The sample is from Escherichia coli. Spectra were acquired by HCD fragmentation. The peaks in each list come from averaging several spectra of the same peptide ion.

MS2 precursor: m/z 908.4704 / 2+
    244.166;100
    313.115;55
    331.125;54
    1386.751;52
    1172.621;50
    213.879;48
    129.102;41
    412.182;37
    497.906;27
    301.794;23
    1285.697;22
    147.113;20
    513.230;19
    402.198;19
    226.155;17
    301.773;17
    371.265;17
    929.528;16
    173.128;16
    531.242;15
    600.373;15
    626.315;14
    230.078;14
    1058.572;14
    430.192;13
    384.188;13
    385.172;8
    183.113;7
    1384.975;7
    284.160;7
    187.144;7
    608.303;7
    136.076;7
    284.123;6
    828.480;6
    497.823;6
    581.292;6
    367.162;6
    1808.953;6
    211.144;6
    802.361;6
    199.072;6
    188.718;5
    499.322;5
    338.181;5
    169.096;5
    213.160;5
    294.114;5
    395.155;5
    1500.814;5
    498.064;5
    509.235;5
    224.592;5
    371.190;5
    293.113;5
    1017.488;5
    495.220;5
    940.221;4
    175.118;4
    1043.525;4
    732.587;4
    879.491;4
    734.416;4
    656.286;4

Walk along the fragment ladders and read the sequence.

The precursor m/z of 908.4704 at charge 2+ translates to a neutral mass of 1814.926 Da.

With water plus a proton (19.018) as the starting point, the y ladder from the C-terminus reads:
y1 147.113: +128.095 = K
y2 244.166: +97.053 = P
y3 371.265: +127.099 = L/I(+14.02)
y4 499.322: +128.057 = Q
y5 600.373: +101.051 = T
y7 828.480: +228.107 = perhaps D + L/I, or E + V, or M + P (order unknown)
y8 929.528: +101.048 = T
y9 1058.572: +129.044 = E
y10 1172.621: +114.049 = N
y11 1285.697: +113.076 = L/I
y12 1386.751: +101.054 = T
Last y -> MH+ (whole peptide): 429.18 = a gap that this step does not resolve

b-ion series, N-terminus onward, starting at 1.007 (a proton):
b 230.078: +229.071 = perhaps D + N (order unknown)
b 331.125: +101.047 = T
b 430.192: +99.067 = V
b 531.242: +101.050 = T

So far the sequence reads [gap 229.071]TVTLNET[gap 228.107]TQL(me)PK, with masses in place of the unread parts. Read L as L or I.

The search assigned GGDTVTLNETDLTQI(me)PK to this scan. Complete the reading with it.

The gap of 229.071 is GGD, calculated 229.070.
The gap of 228.107 is DL, calculated 228.111.
Peptide mass: 1814.926 Da (calculated).

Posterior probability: 99%
Peak identities: y1-18 at 129.102, y1 at 147.113, y2-18 at 226.155, b3 at 230.078, y2 at 244.166, b4-18 at 313.115, b4 at 331.125, y3 at 371.265, a5 at 402.198, b5-18 at 412.182, b5 at 430.192, y4 at 499.322, b6-18 at 513.230, b6 at 531.242, y5 at 600.373, b7-18 at 626.315, y7 at 828.480, y8 at 929.528, y9 at 1058.572, y10 at 1172.621, y11 at 1285.697, y12 at 1386.751